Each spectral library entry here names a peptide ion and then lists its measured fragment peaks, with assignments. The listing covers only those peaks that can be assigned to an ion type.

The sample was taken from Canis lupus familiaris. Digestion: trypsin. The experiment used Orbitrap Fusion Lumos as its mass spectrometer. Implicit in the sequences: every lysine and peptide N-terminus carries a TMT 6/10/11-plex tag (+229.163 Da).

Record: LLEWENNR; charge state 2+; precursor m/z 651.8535
102.055[7] [E immonium]
158.092[8] [y(1)-NH3]
175.119[24] [y(1)]
230.170[100] [intact tag]
272.136[9] [y(2)-NH3]
289.162[5] [y(2)]
315.259[25] [a(1)]
343.254[55] [b(1)]
386.179[10] [y(3)-NH3]
403.205[17] [y(3)]
456.338[15] [b(2)]
557.386[5] [a(3)]
585.382[58] [b(3)]
642.854[5] [parent-H2O++]
643.343[14] [parent-NH3++]
718.327[24] [y(5)]
771.459[18] [b(4)]
847.368[11] [y(6)]
900.504[23] [b(5)]
960.453[23] [y(7)]
1014.548[7] [b(6)]
1128.579[4] [b(7)]
Confidence in the match: near certain

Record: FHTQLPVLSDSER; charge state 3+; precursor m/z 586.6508
101.071[8] [Q immonium]
110.071[8] [H immonium]
120.081[5] [F immonium]
169.133[22] [int. PV-CO]
175.119[16] [y(1)]
197.128[14] [int. PV]
230.170[33] [intact tag]
257.652[9] [b(2)++]
310.212[5] [int. LPV]
349.243[6] [a(1)]
374.164[5] [y(3)-NH3]
377.238[10] [b(1)]
391.194[31] [y(3)]
428.746[8] [b(5)++]
486.303[8] [a(2)]
514.297[34] [b(2)]
593.252[19] [y(5)]
597.335[43] [b(3)-H2O]
615.345[26] [b(3)]
706.337[50] [y(6)]
715.409[6] [a(4)]
725.393[46] [b(4)-H2O]
743.404[54] [b(4)]
805.404[23] [y(7)]
856.483[9] [b(5)]
884.441[7] [y(8)-H2O]
902.458[100] [y(8)]
1015.546[10] [y(9)]
Confidence in the match: near certain

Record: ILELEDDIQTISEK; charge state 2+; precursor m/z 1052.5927
230.170[100] [intact tag]
315.259[33] [a(1)]
343.254[50] [b(1)]
376.276[35] [y(1)]
456.338[31] [b(2)]
505.321[8] [y(2)]
557.386[6] [a(3)]
585.380[73] [b(3)]
592.350[47] [y(3)]
698.467[20] [b(4)]
705.434[14] [y(4)]
806.483[32] [y(5)]
827.510[16] [b(5)]
917.510[7] [y(6)-NH3]
934.540[15] [y(6)]
942.537[20] [b(6)]
1039.551[7] [b(7)-H2O]
1043.592[13] [parent-H2O++]
1047.626[23] [y(7)]
1057.562[80] [b(7)]
1142.646[7] [a(8)]
1162.659[12] [y(8)]
1170.645[16] [b(8)]
1277.676[16] [y(9)]
1298.701[16] [b(9)]
1399.753[14] [b(10)]
1519.810[8] [y(11)]
1648.838[8] [y(12)]
1761.927[14] [y(13)]
Confidence in the match: near certain